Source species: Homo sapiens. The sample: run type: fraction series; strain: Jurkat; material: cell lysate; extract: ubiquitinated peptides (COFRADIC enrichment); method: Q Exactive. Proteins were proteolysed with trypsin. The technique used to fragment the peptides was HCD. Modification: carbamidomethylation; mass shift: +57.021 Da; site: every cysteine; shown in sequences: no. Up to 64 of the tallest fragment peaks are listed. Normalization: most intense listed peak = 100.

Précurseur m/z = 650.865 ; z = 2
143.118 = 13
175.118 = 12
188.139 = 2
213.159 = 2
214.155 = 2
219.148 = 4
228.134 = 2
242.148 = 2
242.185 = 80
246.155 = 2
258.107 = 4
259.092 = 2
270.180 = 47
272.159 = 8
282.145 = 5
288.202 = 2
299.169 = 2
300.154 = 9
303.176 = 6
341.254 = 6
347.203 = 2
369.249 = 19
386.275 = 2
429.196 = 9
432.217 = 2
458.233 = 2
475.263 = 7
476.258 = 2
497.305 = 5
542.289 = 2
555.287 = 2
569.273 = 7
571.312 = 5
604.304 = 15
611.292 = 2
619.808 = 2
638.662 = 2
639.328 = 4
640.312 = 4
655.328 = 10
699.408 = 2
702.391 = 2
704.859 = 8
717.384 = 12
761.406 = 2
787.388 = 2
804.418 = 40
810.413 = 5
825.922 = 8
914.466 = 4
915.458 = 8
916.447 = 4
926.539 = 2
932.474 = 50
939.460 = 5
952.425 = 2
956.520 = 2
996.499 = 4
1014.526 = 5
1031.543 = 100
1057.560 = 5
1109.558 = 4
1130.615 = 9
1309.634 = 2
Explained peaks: 175.118 y1 +R | 246.155 y2 +A | 347.203 y3 +T | 475.263 y4 +Q | 604.304 y5 +E | 717.384 y6 +L | 804.418 y7 +S | 932.474 y8 +Q | 1031.543 y9 +V | 1130.615 y10 +V | 270.180 b2 +[Acetyl]-KV | 369.249 b3 +V | 497.305 b4 +Q | 458.233 y4-NH3 | 787.388 y7-NH3 | 914.466 y8-H2O | 915.458 y8-NH3 | 1014.526 y9-NH3 | 555.287 b10-NH3++ | 143.118 a1 | 242.185 a2 | 341.254 a3 | 228.134 VQ internal | 258.107 EQ internal
Putative peptide: [Acetyl]-KVVQSLEQTAR (favoured, 65%); or K[Acetyl]VVQSLEQTAR (outside chance, 35%)
The peaks do not settle the modification site.
Observed mass: 1299.715 Da